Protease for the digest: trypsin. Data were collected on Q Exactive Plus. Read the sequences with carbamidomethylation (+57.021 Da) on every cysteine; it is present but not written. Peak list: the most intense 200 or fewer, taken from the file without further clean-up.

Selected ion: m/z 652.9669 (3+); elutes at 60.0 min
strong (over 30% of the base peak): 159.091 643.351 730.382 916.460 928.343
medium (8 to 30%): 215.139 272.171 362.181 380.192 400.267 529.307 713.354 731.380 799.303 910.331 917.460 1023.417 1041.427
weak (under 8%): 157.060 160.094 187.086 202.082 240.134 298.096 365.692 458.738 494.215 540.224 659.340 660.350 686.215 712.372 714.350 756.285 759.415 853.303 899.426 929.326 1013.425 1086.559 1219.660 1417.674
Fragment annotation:
272.171 y(2)
400.267 y(3)
529.307 y(4)
643.351 y(5)
730.382 y(6)
365.692 y(6)²⁺
916.460 y(7)
458.738 y(7)²⁺
1086.559 y(9)
1417.674 y(12)
380.192 b(3)
540.224 b(4)
756.285 b(6)
928.343 b(8)
1041.427 b(9)
712.372 y(6)-H2O
713.354 y(6)-NH3
899.426 y(7)-NH3
362.181 b(3)-H2O
853.303 b(7)-H2O
910.331 b(8)-H2O
1023.417 b(9)-H2O
215.139 a(2)
1013.425 a(9)
202.082 int. SN
298.096 int. HC
159.091 imm. W
160.094 imm. W 13C
731.380 y(6) 13C
917.460 y(7) 13C
Candidate: EIHCSEN[+0.9840]GLWSNEKPR
Probability correct: 0.95
Next best: nothing close
PTMs: deamidation on N7
Elemental formula: C82H125N25O29S
Error: -0.4 ppm
Backbone bonds with an ion: 11 of 15
Neutral mass: 1955.879 Da